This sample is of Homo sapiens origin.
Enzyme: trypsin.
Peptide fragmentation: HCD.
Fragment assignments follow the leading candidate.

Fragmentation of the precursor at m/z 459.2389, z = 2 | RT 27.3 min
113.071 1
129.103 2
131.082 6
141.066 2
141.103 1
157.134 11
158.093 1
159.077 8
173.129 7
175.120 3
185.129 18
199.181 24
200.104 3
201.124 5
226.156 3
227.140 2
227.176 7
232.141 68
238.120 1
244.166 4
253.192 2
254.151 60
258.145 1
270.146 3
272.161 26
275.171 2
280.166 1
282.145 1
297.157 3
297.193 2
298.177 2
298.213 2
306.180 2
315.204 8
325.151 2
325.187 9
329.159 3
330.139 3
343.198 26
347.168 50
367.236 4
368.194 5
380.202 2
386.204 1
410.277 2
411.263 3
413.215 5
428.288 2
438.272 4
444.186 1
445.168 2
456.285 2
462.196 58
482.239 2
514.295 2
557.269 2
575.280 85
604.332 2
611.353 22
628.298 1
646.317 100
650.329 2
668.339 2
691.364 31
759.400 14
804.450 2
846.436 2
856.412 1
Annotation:
175.120,y1 +R
232.141,y2 +G
347.168,y3 +N[Deamidated]
462.196,y4 +D
575.280,y5 +I
646.317,y6 +A
759.400,y7 +I
380.202,y7++
846.436,y8 +S
159.077,b2 +AS
272.161,b3 +I
343.198,b4 +A
456.285,b5 +I
158.093,y1-NH3
329.159,y3-H2O
330.139,y3-NH3
444.186,y4-H2O
445.168,y4-NH3
557.269,y5-H2O
141.066,b2-H2O
254.151,b3-H2O
325.187,b4-H2O
438.272,b5-H2O
131.082,a2
244.166,a3
315.204,a4
428.288,a5
157.134,internal IA-CO
173.129,internal SI-CO
185.129,internal IA
201.124,internal SI
298.213,internal IAI
Peptide: ASIAIDN[Deamidated]GR
ID confidence: 99%
Runners-up: none close
Modified residues: deamidation on N7
Molecular formula: C37H64N12O15
Bonds covered: 8 of 8
Source protein: Zinc finger CCHC-type and RNA-binding motif-containing protein 1 (ZCRB1, Q8TBF4)
Position in protein: 83-91
Protein's organism: Homo sapiens